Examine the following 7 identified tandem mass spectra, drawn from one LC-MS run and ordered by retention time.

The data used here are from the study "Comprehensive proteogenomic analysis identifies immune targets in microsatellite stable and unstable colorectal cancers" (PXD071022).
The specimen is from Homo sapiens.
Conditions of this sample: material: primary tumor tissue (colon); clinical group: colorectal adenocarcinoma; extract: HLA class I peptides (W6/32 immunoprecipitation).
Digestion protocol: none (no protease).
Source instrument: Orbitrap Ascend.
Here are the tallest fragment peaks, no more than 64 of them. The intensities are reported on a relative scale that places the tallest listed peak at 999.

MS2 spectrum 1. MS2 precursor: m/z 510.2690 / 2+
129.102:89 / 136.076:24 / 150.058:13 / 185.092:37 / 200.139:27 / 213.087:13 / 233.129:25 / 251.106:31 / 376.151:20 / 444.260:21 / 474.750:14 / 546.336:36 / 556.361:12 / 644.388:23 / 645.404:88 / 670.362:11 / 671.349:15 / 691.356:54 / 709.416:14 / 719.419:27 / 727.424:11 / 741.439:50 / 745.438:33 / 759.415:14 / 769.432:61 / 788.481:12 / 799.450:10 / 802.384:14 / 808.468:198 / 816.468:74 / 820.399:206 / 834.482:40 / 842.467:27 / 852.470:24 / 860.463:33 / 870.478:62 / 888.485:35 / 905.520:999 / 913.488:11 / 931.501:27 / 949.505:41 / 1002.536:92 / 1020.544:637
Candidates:
1. AKEARNVTM (prob. 0.99)
From protein: Signal recognition particle 9 kDa protein (SRP9, P49458)
Peak annotations:
mz,ion
150.058,y1
200.139,b2
251.106,y2
474.750,y8 2+
670.362,b6
691.356,y6
741.439,a7
769.432,b7
802.384,y7-H2O
820.399,y7
852.470,b8-H2O
870.478,b8
Likely interfering peptide: DPYVRKTAA, charge 2, m/z 510.78; its peaks: b2 213.087, b3 376.151, y5 546.336, y6 645.404, b6 759.415, y7 808.468, b7 860.463, y8 905.520, b8 931.501

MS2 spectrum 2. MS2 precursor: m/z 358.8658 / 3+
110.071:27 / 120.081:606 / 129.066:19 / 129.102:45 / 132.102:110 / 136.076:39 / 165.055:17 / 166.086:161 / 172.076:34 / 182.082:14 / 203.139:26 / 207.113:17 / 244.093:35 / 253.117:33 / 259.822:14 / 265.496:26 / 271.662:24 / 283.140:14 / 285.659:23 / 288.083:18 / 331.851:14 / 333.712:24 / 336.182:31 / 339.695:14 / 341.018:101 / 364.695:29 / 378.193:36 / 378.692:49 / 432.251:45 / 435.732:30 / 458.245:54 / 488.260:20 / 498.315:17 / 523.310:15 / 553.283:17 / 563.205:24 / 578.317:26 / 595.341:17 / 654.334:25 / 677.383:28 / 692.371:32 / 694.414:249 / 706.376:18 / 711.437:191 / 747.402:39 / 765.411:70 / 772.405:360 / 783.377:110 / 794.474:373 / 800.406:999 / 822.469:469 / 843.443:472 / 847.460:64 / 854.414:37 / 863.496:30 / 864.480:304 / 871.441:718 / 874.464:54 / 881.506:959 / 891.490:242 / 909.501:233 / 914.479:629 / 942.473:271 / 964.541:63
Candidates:
1. VQRRPGQSF (prob. 0.99)
From protein: Pumilio homolog 1 (PUM1, Q14671)
Peak annotations:
mz,ion
120.081,imm. F
166.086,y1
253.117,y2
283.140,internal PGQ
488.260,y8 2+
523.310,b4-NH3
677.383,b6-NH3
694.414,b6
794.474,a7
822.469,b7
847.460,y7
881.506,a8
891.490,b8-H2O
909.501,b8

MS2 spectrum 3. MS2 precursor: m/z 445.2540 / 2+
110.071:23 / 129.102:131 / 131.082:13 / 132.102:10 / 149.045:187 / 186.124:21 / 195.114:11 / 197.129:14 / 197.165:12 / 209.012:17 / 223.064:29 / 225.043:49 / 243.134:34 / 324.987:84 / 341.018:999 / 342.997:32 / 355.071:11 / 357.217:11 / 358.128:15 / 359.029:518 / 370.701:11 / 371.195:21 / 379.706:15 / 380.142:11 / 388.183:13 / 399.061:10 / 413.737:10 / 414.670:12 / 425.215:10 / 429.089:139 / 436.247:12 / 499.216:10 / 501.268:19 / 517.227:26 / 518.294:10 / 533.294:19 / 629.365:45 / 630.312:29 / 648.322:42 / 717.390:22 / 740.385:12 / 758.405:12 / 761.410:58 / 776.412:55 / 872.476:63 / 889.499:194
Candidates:
1. KLDSGKEL (prob. 0.90)
Peak annotations:
mz,ion
132.102,y1
243.134,y2-H2O
357.217,b3
370.701,b7-H2O 2+
371.195,b7-NH3 2+
379.706,b7 2+
436.247,prec-H2O 2+
501.268,b5
533.294,y5
629.365,b6
630.312,y6-H2O
648.322,y6
758.405,b7
761.410,y7
889.499,prec

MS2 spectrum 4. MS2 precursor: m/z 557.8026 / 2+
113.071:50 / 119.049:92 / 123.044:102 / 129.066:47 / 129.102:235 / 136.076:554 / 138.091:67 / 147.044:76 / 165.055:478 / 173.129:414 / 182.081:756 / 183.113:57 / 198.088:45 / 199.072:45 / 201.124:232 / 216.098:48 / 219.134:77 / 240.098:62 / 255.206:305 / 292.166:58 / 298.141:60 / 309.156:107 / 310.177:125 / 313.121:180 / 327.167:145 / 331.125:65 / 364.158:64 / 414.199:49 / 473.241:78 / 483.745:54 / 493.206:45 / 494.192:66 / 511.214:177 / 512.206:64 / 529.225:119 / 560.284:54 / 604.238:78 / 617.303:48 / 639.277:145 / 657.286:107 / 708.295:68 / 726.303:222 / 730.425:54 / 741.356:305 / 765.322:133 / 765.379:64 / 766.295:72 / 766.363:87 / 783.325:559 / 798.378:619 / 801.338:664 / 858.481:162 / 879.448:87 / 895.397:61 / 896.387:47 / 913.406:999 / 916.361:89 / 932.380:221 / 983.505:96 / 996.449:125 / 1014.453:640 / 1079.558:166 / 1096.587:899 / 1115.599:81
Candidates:
1. QQQQRNLSL (prob. 0.90)
From protein: Succinate--CoA ligase [ADP-forming] subunit beta, mitochondrial (SUCLA2, Q9P2R7)
Peak annotations:
mz,ion
201.124,y2-H2O
219.134,y2
240.098,b2-NH3
483.745,b8-NH3 2+
730.425,y6
765.379,b6-H2O
766.363,b6-NH3
858.481,y7
879.448,b7-NH3
983.505,b8
Likely interfering peptide: QSDPTQSGMY, charge 2, m/z 557.23; its peaks: y1 182.081, b2 216.098, y2 313.121, b3 331.125, b5 529.225, b6 657.286, b8 801.338, b9 932.380

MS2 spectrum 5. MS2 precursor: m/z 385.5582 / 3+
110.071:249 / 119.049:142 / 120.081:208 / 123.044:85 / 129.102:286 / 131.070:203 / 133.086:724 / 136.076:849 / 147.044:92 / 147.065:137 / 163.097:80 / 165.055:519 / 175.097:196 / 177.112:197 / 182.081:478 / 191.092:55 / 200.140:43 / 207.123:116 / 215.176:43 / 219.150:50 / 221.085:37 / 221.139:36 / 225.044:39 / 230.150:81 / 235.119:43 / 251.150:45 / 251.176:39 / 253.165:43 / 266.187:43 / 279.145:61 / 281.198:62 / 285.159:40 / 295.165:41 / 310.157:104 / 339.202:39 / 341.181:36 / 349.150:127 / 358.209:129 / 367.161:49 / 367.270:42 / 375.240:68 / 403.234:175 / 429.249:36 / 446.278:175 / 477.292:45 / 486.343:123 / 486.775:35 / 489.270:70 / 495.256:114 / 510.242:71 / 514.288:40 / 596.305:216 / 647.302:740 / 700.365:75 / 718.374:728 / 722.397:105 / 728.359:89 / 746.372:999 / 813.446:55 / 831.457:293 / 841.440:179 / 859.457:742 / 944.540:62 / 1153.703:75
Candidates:
1. AKVFITKQGY (prob. 0.99)
From protein: Non-homologous end-joining factor 1 (NHEJ1, Q9H9Q4)
Peak annotations:
mz,ion
120.081,imm. F
136.076,imm. Y
182.081,y1
200.140,b2
281.198,b3-H2O
349.150,y3-H2O
367.161,y3
429.249,b4-NH3
446.278,b4
495.256,y4
596.305,y5

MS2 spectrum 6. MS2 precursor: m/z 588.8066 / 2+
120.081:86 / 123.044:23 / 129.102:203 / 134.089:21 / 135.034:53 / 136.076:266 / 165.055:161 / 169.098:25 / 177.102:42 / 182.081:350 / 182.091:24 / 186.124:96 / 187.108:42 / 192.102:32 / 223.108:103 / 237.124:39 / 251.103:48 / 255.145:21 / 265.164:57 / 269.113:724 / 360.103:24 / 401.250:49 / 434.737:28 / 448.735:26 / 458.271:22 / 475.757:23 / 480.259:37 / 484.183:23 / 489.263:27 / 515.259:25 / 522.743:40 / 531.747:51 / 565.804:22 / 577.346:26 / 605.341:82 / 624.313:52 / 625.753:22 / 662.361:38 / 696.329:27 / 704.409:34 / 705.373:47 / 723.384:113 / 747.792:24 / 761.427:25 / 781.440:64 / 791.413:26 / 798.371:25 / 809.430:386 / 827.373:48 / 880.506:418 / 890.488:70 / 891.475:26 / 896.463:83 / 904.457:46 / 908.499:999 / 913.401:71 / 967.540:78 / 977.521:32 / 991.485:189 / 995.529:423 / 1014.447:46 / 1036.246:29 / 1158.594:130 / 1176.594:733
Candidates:
1. GKSKGFGFVSY (prob. 0.99)
From protein: Polyadenylate-binding protein 4 (PABPC4, Q13310)
Peak annotations:
mz,ion
120.081,imm. F
136.076,imm. Y
169.098,b2-NH3
182.081,y1
186.124,b2
187.108,internal VS
251.103,y2-H2O
255.145,b3-H2O
269.113,y2
401.250,b4
458.271,b5
489.263,b10-H2O 2+
577.346,a6
605.341,b6
662.361,b7
781.440,a8
791.413,b8-H2O
809.430,b8
880.506,a9
890.488,b9-H2O
891.475,b9-NH3
904.457,y8
908.499,b9
967.540,a10
977.521,b10-H2O
991.485,y9
995.529,b10

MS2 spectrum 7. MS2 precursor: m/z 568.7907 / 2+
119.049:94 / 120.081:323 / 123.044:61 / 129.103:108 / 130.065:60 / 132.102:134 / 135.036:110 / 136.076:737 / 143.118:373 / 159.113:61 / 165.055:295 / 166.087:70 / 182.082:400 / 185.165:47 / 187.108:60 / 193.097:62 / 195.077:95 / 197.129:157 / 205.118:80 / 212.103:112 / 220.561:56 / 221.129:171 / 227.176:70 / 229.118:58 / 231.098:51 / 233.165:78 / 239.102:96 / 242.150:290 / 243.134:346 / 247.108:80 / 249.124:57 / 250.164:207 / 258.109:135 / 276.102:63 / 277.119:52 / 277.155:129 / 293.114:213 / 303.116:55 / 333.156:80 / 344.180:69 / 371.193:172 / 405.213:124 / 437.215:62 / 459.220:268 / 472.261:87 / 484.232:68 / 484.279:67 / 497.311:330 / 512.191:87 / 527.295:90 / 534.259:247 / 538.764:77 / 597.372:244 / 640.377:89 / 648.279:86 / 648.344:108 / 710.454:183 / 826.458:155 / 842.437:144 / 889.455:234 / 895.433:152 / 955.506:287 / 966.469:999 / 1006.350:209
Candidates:
1. AVAERLWEY (prob. 0.99)
From protein: Zinc finger and SCAN domain-containing protein 29 (ZSCAN29, Q8IWY8)
Peak annotations:
mz,ion
136.076,imm. Y
143.118,a2
182.082,y1
242.150,b3
293.114,y2-H2O
371.193,b4
527.295,b5
640.377,b6
826.458,b7
895.433,y6
955.506,b8
966.469,y7